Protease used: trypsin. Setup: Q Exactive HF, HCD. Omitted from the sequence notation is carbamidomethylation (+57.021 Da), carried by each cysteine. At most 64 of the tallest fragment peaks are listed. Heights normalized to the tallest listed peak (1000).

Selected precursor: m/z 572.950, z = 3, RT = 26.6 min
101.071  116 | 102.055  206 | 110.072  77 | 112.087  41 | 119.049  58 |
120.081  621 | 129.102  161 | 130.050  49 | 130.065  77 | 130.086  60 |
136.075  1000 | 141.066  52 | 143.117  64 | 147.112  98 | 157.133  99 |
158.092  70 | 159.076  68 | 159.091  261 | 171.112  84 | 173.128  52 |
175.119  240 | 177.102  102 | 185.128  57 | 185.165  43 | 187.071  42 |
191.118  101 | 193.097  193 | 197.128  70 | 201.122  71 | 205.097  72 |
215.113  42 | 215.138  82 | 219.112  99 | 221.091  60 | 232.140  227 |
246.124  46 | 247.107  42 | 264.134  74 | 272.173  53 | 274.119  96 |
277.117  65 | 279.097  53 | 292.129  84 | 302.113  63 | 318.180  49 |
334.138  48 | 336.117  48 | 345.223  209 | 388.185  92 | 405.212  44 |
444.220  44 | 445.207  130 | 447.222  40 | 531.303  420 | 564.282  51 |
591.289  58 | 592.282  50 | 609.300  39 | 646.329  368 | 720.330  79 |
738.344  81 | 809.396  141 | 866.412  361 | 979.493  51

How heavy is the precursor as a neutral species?
The m/z less the proton mass (1.00728), all multiplied by 3, is 1715.828 Da.

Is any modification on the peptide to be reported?
No reportable modification.

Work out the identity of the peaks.
175.119: y_1, 232.140: y_2, 345.223: y_3, 531.303: y_4, 646.329: y_5, 809.396: y_6, 866.412: y_7, 979.493: y_8, 292.129: b_2, 405.212: b_3, 609.300: b_5, 738.344: b_6, 158.092: y_1-NH3, 215.113: y_2-NH3, 274.119: b_2-H2O, 388.185: b_3-NH3, 444.220: b_4-H2O, 445.207: b_4-NH3, 591.289: b_5-H2O, 720.330: b_6-H2O, 101.071: a_1, 264.134: a_2, 143.117: internal LG-CO, 171.112: internal LG, 177.102: internal GF-CO, 193.097: internal GY-CO, 205.097: internal GF, 221.091: internal GY, 277.117: internal FE, 279.097: internal YD, 302.113: internal DW, 318.180: internal LGF, 334.138: internal GFE, 336.117: internal GYD, 447.222: internal LGFE, 102.055: Imm-E, 112.087: Imm-R-NH3, 120.081: Imm-F, 136.075: Imm-Y, 159.091: Imm-W

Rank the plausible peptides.
1. QYLGFELGYDWLGR: 99%

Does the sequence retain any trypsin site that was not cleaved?
Missed sites: 0.

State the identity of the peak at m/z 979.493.
The peak at m/z 979.493 is the ion y_8, which here means the last 8 residues (LGYDWLGR), charge 1+.

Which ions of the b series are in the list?
b2, b3, b5 and b6.

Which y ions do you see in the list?
y1, y2, y3, y4, y5, y6, y7 and y8.